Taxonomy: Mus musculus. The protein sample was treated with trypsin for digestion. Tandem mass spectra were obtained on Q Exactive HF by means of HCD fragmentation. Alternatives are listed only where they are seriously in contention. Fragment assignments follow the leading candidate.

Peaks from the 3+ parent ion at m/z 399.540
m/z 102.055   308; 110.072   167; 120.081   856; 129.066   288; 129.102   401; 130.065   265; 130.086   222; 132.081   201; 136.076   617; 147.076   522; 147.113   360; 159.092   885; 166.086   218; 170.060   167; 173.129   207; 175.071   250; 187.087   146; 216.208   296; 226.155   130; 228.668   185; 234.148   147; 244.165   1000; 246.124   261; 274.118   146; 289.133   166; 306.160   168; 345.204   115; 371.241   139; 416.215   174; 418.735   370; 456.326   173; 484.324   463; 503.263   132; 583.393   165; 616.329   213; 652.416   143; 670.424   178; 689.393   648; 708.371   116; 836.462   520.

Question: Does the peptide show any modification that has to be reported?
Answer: No.

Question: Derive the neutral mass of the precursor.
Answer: First m/z − 1.00728, then × 3: 1195.598 Da.

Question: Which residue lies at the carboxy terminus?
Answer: Lysine, K.

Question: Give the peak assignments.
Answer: immonium E 102.055 | immonium F 120.081 | y1-H2O 129.102 | y1-NH3 130.086 | a2 147.076 | y1 147.113 | immonium W 159.092 | b2 175.071 | y2 234.148 | int. SW-CO 246.124 | int. SW 274.118 | y6++ 345.204 | y7++ 418.735 | y8-NH3++ 503.263 | y6 689.393 | y7 836.462

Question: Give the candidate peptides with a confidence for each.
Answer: SSWFGLRESK
P(correct): 99%
Probably co-isolated: LRTIVSIGDPK, charge 3, m/z 400.24; its peaks: y2 244.165 | b3 371.241 | y4 416.215 | b4 484.324 | b5 583.393 | y6 616.329 | b6 670.424